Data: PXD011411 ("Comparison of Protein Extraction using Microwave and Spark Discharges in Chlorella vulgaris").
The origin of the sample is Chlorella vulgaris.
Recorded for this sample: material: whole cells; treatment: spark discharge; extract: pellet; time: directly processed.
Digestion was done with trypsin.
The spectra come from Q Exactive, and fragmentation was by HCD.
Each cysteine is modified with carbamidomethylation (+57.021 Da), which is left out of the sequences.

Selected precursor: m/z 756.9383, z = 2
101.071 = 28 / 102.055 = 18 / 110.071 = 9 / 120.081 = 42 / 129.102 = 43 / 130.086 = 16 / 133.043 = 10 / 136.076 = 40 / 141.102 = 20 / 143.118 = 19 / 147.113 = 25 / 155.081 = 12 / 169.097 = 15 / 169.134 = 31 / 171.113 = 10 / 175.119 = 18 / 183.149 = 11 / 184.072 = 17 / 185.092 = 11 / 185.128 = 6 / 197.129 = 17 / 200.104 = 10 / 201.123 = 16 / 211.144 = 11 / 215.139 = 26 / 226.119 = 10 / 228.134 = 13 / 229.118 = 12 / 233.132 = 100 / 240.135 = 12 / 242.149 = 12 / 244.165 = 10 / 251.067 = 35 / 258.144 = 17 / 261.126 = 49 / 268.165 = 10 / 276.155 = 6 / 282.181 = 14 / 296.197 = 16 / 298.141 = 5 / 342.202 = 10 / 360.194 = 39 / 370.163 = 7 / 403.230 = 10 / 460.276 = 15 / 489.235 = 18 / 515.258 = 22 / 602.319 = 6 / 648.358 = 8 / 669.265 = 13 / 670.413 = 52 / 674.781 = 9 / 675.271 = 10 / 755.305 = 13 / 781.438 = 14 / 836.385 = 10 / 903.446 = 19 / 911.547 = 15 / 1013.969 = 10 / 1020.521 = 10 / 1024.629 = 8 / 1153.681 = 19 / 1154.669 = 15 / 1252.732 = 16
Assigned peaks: 147.113 = y1; 276.155 = y2; 460.276 = y4; 670.413 = y6; 911.547 = y8; 1024.629 = y9; 1153.681 = y10; 1252.732 = y11; 261.126 = b2; 360.194 = b3; 489.235 = b4; 602.319 = b5; 129.102 = y1-H2O; 130.086 = y1-NH3; 258.144 = y2-H2O; 781.438 = y7-NH3; 197.129 = b2-CH4SO; 296.197 = b3-CH4SO; 233.132 = a2; 282.181 = int(PIA); 342.202 = int(IVE); 101.071 = Q immonium; 102.055 = E immonium
Peptide candidates:
1) M[Oxidation]IVELIQPIAIEK (prob. 99%)
Mods: oxidation on M1
Chemical formula: C69H121N15O20S
Theoretical neutral mass: 1511.8633 Da
Precursor mass error: -0.8 ppm
Matched intensity: 48%
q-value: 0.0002
Taxon: Chlorella vulgaris
Measured neutral mass: 1511.862 Da
Order not fixed by the main ion series: M1-I2, I6-Q7, P8-I9, A10-I11